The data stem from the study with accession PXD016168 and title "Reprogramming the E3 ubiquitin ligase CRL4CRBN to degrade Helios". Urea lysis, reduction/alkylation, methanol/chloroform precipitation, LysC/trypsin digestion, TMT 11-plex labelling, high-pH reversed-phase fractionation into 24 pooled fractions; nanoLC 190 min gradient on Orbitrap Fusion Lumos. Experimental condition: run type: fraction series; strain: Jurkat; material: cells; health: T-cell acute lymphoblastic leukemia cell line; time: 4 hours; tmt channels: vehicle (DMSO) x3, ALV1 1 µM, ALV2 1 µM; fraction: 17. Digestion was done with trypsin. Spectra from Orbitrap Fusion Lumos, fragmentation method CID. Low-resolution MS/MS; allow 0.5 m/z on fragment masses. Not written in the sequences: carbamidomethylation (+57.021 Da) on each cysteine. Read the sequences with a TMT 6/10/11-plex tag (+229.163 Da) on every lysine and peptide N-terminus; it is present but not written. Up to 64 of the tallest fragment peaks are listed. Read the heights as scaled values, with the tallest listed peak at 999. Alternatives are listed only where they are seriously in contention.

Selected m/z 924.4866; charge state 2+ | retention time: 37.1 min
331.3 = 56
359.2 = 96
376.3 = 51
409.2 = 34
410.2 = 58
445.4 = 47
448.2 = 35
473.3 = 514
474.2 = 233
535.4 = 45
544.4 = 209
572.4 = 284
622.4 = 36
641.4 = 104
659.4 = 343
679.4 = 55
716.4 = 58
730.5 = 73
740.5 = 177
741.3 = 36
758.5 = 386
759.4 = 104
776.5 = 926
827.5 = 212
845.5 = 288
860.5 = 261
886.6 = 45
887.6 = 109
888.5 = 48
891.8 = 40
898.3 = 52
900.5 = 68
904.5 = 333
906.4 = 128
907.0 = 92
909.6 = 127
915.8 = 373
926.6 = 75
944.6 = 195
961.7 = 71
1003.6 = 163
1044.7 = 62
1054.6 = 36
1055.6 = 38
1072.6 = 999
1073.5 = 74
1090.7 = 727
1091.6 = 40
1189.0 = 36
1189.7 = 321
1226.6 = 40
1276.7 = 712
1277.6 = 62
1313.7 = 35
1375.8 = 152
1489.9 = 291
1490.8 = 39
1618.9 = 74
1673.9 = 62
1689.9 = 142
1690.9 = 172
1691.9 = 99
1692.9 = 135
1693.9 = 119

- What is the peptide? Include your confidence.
  #1 ENVSVSVQPGSSSVSR 99%

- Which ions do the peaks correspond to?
    331.3 a1
  359.2 b1
  445.4 a2
  448.2 y4
  473.3 b2
  535.4 y5
  544.4 a3
  572.4 b3
  622.4 y6
  641.4 b4-H2O
  659.4 b4
  679.4 y7
  730.5 a5
  740.5 b5-H2O
  758.5 b5
  776.5 y8
  827.5 b6-H2O
  845.5 b6
  886.6 y9-H2O
  887.6 y9-NH3
  888.5 y9-NH3 isotope
  904.5 y9
  915.8 precursor-H2O++
  926.6 b7-H2O
  944.6 b7
  1003.6 y10
  1044.7 a8
  1054.6 b8-H2O
  1055.6 b8-NH3
  1072.6 b8
  1090.7 y11
  1091.6 y11 isotope
  1189.7 y12
  1226.6 b10
  1276.7 y13
  1277.6 y13 isotope
  1313.7 b11
  1375.8 y14
  1489.9 y15
  1490.8 y15 isotope
  1673.9 b15

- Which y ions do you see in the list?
  y4, y5, y6, y7, y8, y9, y10, y11, y12, y13, y14 and y15.